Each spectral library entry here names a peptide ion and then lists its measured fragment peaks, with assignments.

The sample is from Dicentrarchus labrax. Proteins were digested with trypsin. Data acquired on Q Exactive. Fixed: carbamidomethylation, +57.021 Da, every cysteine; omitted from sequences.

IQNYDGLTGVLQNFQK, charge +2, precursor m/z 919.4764
129.066 -- 85
129.102 -- 222 [y1-H2O]
130.086 -- 98 [y1-NH3]
131.118 -- 374
136.076 -- 605 [immonium Y]
147.113 -- 157 [y1]
159.091 -- 100
162.091 -- 142
169.133 -- 97
173.129 -- 102
175.119 -- 92
186.087 -- 121
187.144 -- 72
201.123 -- 108
208.097 -- 113
214.154 -- 102 [a2]
225.123 -- 244 [b2-NH3]
240.134 -- 83
242.150 -- 999 [b2]
243.109 -- 185 [internal-QN]
249.159 -- 74
250.118 -- 182 [internal-NY-CO]
257.160 -- 111 [y2-H2O]
258.145 -- 207 [y2-NH3]
258.160 -- 83
275.173 -- 183 [y2]
278.113 -- 91 [internal-NY]
285.157 -- 74
319.162 -- 85
339.165 -- 118 [b3-NH3]
341.218 -- 79 [internal-VLQ]
346.176 -- 159
356.193 -- 378 [b3]
422.239 -- 146 [y3]
442.722 -- 78
491.263 -- 116 [a4]
503.260 -- 86 [internal-LQNF]
519.256 -- 205 [b4]
536.282 -- 342 [y4]
603.231 -- 74
617.251 -- 73 [b5-NH3]
646.332 -- 91
647.314 -- 158 [y5-NH3]
664.342 -- 201 [y5]
670.370 -- 80
760.397 -- 142 [y6-NH3]
777.425 -- 684 [y6]
834.401 -- 80
843.431 -- 70
876.487 -- 154 [y7]
933.515 -- 621 [y8]
942.543 -- 75
1029.969 -- 72
1034.564 -- 695 [y9]
1114.239 -- 72
1147.650 -- 109 [y10]
1168.602 -- 104
1204.664 -- 436 [y11]
1319.703 -- 393 [y12]
1459.685 -- 84
1482.755 -- 207 [y13]
1579.792 -- 136
1596.795 -- 212 [y14]
1770.916 -- 92
Conf.: near certain, 99%

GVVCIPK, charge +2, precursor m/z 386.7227
55.055 -- 35
56.050 -- 30
60.045 -- 22
69.071 -- 19
70.066 -- 153 [immonium P]
72.082 -- 750 [immonium V]
74.061 -- 37
84.045 -- 52
84.082 -- 129 [immonium K-NH3]
86.097 -- 454 [immonium L/I]
87.056 -- 23
101.108 -- 15 [immonium K]
102.056 -- 26
104.053 -- 26
110.072 -- 81
117.103 -- 29
120.081 -- 181
127.087 -- 17
129.103 -- 999 [a2]
130.065 -- 49
130.087 -- 44 [y1-NH3]
133.043 -- 24 [immonium C(cam)]
136.076 -- 44
143.118 -- 14
147.113 -- 135 [y1]
156.077 -- 85
157.097 -- 169 [b2]
159.092 -- 43
159.113 -- 15
165.102 -- 101
169.098 -- 17
169.134 -- 17
171.149 -- 20
173.129 -- 18
175.119 -- 86
181.097 -- 19
185.165 -- 54
187.087 -- 14
187.144 -- 22
191.118 -- 16
197.129 -- 64
211.144 -- 24 [internal-IP]
215.139 -- 20
226.155 -- 80 [y2-H2O]
243.080 -- 16
244.166 -- 543 [y2]
246.127 -- 44 [internal-CI-CO]
260.107 -- 160 [internal-VC]
269.161 -- 33
274.121 -- 23 [internal-CI]
276.651 -- 25
282.181 -- 46
294.181 -- 16
308.106 -- 17
308.678 -- 27 [y5++]
343.234 -- 36
357.250 -- 73 [y3]
361.198 -- 19
373.192 -- 31 [internal-VCI]
448.234 -- 18
467.263 -- 34
517.280 -- 72 [y4]
563.261 -- 47
616.349 -- 96 [y5]
Conf.: near certain, 99%

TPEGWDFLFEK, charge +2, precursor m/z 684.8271
101.071 -- 250
102.055 -- 404 [immonium E]
104.053 -- 530
110.071 -- 248
120.081 -- 999 [immonium F]
129.102 -- 641 [y1-H2O]
130.086 -- 346 [y1-NH3]
133.043 -- 128
136.076 -- 422
143.118 -- 135
144.567 -- 126
147.113 -- 642 [y1]
155.081 -- 122
159.091 -- 311 [immonium W]
171.113 -- 474 [a2]
173.128 -- 194
175.119 -- 189
181.097 -- 194 [b2-H2O]
185.091 -- 112
185.165 -- 118
187.071 -- 131 [internal-EG]
199.108 -- 613 [b2]
201.123 -- 156
215.139 -- 122
217.135 -- 118
219.080 -- 113
227.102 -- 319 [internal-PE]
228.134 -- 125
233.165 -- 165
240.133 -- 150
244.166 -- 191
247.074 -- 200
258.144 -- 474 [y2-H2O]
276.155 -- 249 [y2]
284.123 -- 151 [internal-PEG]
288.119 -- 121
294.182 -- 130
296.160 -- 236
310.139 -- 115 [b3-H2O]
312.154 -- 124
318.112 -- 246
328.149 -- 144 [b3]
351.202 -- 276
384.203 -- 125
389.148 -- 153
423.224 -- 428 [y3]
429.091 -- 140
484.222 -- 361
488.216 -- 159
509.272 -- 160
518.284 -- 119
634.301 -- 180 [y10++]
649.343 -- 137
761.466 -- 138
772.418 -- 269
787.093 -- 153
798.402 -- 210 [y6]
800.414 -- 115
864.478 -- 122
942.520 -- 247
963.481 -- 126
1041.505 -- 465 [y8]
1170.541 -- 374 [y9]
1279.398 -- 127
Conf.: near certain, 99%

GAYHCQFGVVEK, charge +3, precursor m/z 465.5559
101.072 -- 755 [a2]
102.056 -- 152 [immonium E]
110.072 -- 586 [immonium H]
117.103 -- 146
120.081 -- 999 [immonium F]
129.066 -- 275 [b2]
129.103 -- 938 [y1-H2O]
130.050 -- 84
130.087 -- 242 [y1-NH3]
133.043 -- 148 [immonium C(cam)]
136.076 -- 361 [immonium Y]
143.118 -- 144
147.113 -- 389 [y1]
148.061 -- 83
157.098 -- 94 [internal-GV]
157.134 -- 113
166.061 -- 154
175.119 -- 274
183.113 -- 67
183.150 -- 73
185.129 -- 68
197.129 -- 177
200.140 -- 147
201.124 -- 290 [internal-VE-CO]
211.144 -- 78
215.140 -- 247
225.124 -- 68
229.119 -- 156 [internal-VE]
233.165 -- 196
237.135 -- 110
240.134 -- 106
258.145 -- 279 [y2-H2O]
273.136 -- 78 [internal-YH-CO]
276.065 -- 123
276.156 -- 310 [y2]
283.141 -- 77
289.097 -- 70 [internal-CQ]
298.097 -- 83 [internal-HC]
301.130 -- 279 [internal-YH]
312.156 -- 65
374.216 -- 263
375.224 -- 218 [y3]
409.172 -- 80
427.182 -- 70
442.736 -- 79
461.160 -- 81 [internal-YHC]
474.294 -- 93 [y4]
478.186 -- 118
487.300 -- 168
519.765 -- 81
531.316 -- 320 [y5]
568.294 -- 182
568.788 -- 64
589.220 -- 145 [b5]
602.328 -- 92
615.335 -- 176
617.361 -- 78
678.382 -- 85 [y6]
689.361 -- 402
692.396 -- 100
746.400 -- 68
752.395 -- 193
893.376 -- 68
966.474 -- 114 [y8]
Conf.: near certain, 99%